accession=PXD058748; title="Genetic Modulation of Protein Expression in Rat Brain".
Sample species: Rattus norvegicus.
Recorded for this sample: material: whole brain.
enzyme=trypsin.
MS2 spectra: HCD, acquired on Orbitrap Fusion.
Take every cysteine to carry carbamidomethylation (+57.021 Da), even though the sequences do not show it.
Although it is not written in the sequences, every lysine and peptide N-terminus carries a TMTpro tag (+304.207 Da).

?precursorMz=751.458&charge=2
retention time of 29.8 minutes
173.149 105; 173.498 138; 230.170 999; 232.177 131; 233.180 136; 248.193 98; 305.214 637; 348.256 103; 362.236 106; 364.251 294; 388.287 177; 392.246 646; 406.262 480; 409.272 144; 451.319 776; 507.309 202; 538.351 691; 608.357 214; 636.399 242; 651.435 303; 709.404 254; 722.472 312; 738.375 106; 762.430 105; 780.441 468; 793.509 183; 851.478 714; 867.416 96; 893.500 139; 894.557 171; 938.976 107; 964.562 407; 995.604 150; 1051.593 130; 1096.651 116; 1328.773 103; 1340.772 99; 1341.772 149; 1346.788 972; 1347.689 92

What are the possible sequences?
TTTTAAISK 0.99

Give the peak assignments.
[(305.214, "whole tag"), (406.262, "b_1"), (451.319, "y_1"), (507.309, "b_2"), (538.351, "y_2"), (608.357, "b_3"), (651.435, "y_3"), (709.404, "b_4"), (722.472, "y_4"), (762.430, "b_5-H2O"), (780.441, "b_5"), (793.509, "y_5"), (851.478, "b_6"), (894.557, "y_6"), (964.562, "b_7"), (995.604, "y_7"), (1051.593, "b_8"), (1096.651, "y_8")]

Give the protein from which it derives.
Diphosphomevalonate decarboxylase (Mvd, Q62967), residues 51 to 59.

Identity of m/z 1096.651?
m/z 1096.651 = y_8; the last 8 residues (TTTAAISK), charge 1+.

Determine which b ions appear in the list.
b1, b2, b3, b4, b5, b6, b7 and b8.